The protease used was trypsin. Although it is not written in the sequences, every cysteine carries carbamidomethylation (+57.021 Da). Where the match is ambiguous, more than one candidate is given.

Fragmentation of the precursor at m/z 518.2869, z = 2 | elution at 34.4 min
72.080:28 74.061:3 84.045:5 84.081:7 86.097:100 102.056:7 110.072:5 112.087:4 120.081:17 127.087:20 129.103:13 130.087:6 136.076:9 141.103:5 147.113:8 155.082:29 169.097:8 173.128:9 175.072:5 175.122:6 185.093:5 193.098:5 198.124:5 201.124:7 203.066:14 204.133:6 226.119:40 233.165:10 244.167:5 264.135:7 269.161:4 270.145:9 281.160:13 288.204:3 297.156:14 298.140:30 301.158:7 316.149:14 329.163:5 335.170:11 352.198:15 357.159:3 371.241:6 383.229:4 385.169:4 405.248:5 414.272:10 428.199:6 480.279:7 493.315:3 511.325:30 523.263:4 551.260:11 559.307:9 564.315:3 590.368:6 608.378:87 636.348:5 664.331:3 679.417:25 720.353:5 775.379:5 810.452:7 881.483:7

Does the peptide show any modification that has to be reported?
No, nothing to report.

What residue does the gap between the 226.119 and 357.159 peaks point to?
The gap equals 131.040 and corresponds to methionine (M), which has a residue mass of 131.040.

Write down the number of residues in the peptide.
Length: 11 residues.

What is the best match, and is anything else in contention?
GPAMAPPPIGK (99%)

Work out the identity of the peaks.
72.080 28 none
74.061 3 none
84.045 5 none
84.081 7 imm. K-NH3
86.097 100 imm. L/I
102.056 7 none
110.072 5 none
112.087 4 none
120.081 17 none
127.087 20 a2
129.103 13 y1-H2O
130.087 6 y1-NH3
136.076 9 none
141.103 5 PA-CO internal
147.113 8 y1
155.082 29 b2
169.097 8 PA internal
173.128 9 none
175.072 5 none
175.122 6 none
185.093 5 none
193.098 5 none
198.124 5 a3
201.124 7 none
203.066 14 none
204.133 6 y2
226.119 40 b3
233.165 10 none
244.167 5 none
264.135 7 none
269.161 4 none
270.145 9 none
281.160 13 none
288.204 3 none
297.156 14 none
298.140 30 none
301.158 7 none
316.149 14 none
329.163 5 a4
335.170 11 none
352.198 15 none
357.159 3 b4
371.241 6 none
383.229 4 none
385.169 4 none
405.248 5 PPPI internal
414.272 10 y4
428.199 6 b5
480.279 7 none
493.315 3 none
511.325 30 y5
523.263 4 none
551.260 11 none
559.307 9 none
564.315 3 none
590.368 6 none
608.378 87 y6
636.348 5 none
664.331 3 none
679.417 25 y7
720.353 5 none
775.379 5 none
810.452 7 y8
881.483 7 y9

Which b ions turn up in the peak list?
b2, b3, b4 and b5.

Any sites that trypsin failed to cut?
No.

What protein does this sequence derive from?
choline-phosphate cytidylyltransferase (SMACR_06307, A0A8S8ZWH1), residues 161 to 171.

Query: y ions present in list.
y1, y2, y4, y5, y6, y7, y8 and y9.